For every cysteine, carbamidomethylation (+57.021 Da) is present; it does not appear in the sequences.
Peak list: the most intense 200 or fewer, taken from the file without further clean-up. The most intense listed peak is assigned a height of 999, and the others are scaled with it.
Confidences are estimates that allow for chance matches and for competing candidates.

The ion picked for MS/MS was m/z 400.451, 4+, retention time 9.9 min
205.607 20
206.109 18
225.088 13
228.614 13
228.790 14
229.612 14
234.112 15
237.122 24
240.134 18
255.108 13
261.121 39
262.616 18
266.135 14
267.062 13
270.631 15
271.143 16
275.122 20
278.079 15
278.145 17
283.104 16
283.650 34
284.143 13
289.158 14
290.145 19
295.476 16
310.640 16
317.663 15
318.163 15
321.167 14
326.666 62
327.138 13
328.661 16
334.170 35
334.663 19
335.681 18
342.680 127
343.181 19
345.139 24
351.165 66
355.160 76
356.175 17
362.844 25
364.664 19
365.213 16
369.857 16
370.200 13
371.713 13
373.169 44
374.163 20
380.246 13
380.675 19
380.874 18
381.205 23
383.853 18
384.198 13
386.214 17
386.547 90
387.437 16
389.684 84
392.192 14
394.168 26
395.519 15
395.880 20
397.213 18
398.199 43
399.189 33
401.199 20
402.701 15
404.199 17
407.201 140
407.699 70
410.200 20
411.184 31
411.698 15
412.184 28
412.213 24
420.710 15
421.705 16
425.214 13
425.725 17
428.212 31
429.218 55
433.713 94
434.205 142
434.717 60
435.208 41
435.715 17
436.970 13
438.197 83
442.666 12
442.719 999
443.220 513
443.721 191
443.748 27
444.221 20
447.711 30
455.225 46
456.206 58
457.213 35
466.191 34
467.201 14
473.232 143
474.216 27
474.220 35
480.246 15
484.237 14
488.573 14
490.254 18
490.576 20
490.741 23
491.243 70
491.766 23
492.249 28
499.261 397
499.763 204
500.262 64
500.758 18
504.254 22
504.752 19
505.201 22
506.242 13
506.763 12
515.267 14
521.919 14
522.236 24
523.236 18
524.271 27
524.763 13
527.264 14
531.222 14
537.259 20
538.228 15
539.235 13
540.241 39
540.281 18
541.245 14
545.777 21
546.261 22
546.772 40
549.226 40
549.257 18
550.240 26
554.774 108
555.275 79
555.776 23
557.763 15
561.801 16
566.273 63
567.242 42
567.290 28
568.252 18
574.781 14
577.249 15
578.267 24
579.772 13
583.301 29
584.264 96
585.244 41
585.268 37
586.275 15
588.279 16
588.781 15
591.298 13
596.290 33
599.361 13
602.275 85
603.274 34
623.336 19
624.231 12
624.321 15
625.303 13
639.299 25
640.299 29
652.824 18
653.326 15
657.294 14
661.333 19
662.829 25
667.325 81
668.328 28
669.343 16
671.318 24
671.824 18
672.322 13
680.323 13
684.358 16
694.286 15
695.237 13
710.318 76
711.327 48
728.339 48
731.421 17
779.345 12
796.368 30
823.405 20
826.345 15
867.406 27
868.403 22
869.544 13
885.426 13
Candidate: EKDTQIAETHRDR
Confidence: 0.99
Not ruled out: n/a
Modified residues: none | Intensity explained: 57% | Bond coverage: 9 of 12
Fragment ions: y7^2 at 442.719 | y7^2+i at 443.220 | y8^2 at 499.261 | y8^2+i at 499.763 | y7^2+2i at 443.721 | internal KDTQ at 473.232 | y7-17^2 at 434.205 | y6^2 at 407.201 | y5^2 at 342.680 | y9-17^2 at 554.774 | b5-18 at 584.264 | y7-18^2 at 433.713 | b5 at 602.275 | y5-17 at 667.325 | y9-17^2+i at 555.275 | b3-18 at 355.160 | y6^2+i at 407.699 | y8^2+2i at 500.262 | y4-17 at 566.273 | b4-18 at 456.206 | y3-17 at 429.218 | b3 at 373.169 | y6-18^2 at 398.199 | b5-17 at 585.244 | b5-18+i at 585.268 | y5-17^2 at 334.170 | b4 at 474.220 | b4-18+i at 457.213 | b5+i at 603.274 | y6-17 at 796.368 | y4 at 583.301 | y5-17+i at 668.328 | y7-17 at 867.406 | y11^2 at 671.318 | internal DTQ at 345.139 | y9-17^2+2i at 555.776 | y8-17^2 at 490.741 | y7-17+i at 868.403 | y7^2+3i at 444.221 | y2 at 290.145 | y5^2+i at 343.181 | b2-18 at 240.134 | y8-18^2 at 490.254 | y11^2+i at 671.824 | y7^3 at 295.476 | y5 at 684.358 | b5-18+2i at 586.275 | y5^3 at 228.790 | y11^2+2i at 672.322

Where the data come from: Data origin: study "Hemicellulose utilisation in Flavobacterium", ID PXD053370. The sample was prepared from Flavobacterium sp. F52. Sample details: strain: DSM2064 (UW101); material: whole cells; medium: minimal A medium with glucose. Protease for the digest: trypsin. These spectra were measured on Orbitrap Fusion.